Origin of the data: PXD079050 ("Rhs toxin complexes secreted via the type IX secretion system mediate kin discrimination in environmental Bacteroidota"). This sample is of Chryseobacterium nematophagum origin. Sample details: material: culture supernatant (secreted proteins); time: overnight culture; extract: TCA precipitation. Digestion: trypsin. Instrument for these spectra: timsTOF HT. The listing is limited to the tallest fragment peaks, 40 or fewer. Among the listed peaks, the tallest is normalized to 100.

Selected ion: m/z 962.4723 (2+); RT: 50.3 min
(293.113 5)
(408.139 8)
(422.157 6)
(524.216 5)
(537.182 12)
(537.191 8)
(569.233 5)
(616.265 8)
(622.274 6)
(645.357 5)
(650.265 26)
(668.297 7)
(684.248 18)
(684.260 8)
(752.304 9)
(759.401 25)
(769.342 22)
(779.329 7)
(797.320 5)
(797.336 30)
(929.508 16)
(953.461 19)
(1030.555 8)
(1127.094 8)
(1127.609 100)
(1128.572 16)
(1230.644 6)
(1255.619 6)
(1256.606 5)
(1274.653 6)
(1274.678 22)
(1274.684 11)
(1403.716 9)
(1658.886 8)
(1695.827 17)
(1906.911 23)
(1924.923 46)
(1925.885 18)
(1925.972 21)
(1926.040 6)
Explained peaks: y5 (645.357); y6 +N (759.401); y8 +GL (929.508); y9 +T (1030.555); y10 +P (1127.609); y11 +F (1274.678); y12 +E (1403.716); y14 +YE (1695.827); b5 (650.265); b6 +F (797.336); b6-H2O (779.329); a5 (622.274); a6 (769.342); p-H2O^2+ (953.461); int(YE) (293.113); int(DYE) (408.139); int(YEE) (422.157); int(DYEE) (537.182)
Candidates, best first:
1. IDYEEFPTGLNEDIIR | 99%
Mods: none | Error: +2.0 ppm | Share of listed intensity explained: 58% | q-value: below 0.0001 | Protein match: Fe-S cluster assembly protein SufB (sufB, A0A3M7LDS8) | Residues: 26-41 | Taxon: Chryseobacterium nematophagum | Observed mass: 1922.930 Da | Stretches of unproven order: I1-D2, Y3-E4, G9-L10, E12-R16